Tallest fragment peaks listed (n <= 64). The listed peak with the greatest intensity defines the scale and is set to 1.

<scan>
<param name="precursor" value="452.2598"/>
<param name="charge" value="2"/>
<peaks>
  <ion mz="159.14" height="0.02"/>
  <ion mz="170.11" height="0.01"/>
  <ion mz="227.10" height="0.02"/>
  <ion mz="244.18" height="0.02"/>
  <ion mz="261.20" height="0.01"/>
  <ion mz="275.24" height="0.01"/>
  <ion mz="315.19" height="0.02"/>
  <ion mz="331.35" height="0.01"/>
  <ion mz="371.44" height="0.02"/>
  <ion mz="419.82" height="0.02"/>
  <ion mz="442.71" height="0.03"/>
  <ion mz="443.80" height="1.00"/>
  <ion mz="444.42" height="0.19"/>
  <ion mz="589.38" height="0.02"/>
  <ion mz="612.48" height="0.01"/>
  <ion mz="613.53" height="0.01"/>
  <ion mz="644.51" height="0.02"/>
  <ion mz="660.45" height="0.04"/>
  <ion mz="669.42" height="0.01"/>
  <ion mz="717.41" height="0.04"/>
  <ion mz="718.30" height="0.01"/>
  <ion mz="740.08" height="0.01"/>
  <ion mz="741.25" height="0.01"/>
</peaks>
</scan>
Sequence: WGAMVIVK
Certainty: probable
Competing matches: n/a
Mods: none; Monoisotopic mass: 902.5048 Da; Mass error: +0.3 ppm; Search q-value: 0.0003; From protein: Acetyl-CoA carboxylase 2 (ACC2, B9FK36); Position in protein: 1221-1228
Assigned peaks:
y5	589.38
y6	660.45
y7	717.41
y7+i	718.30

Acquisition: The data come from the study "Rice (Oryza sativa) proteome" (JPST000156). Sample from Oryza sativa. Experimental condition: material: undifferentiated cultured cells; extract: tryptic digest. Protein cleavage by trypsin. Data acquired on LTQ Orbitrap. MS2 resolution: low (0.5 m/z tolerance).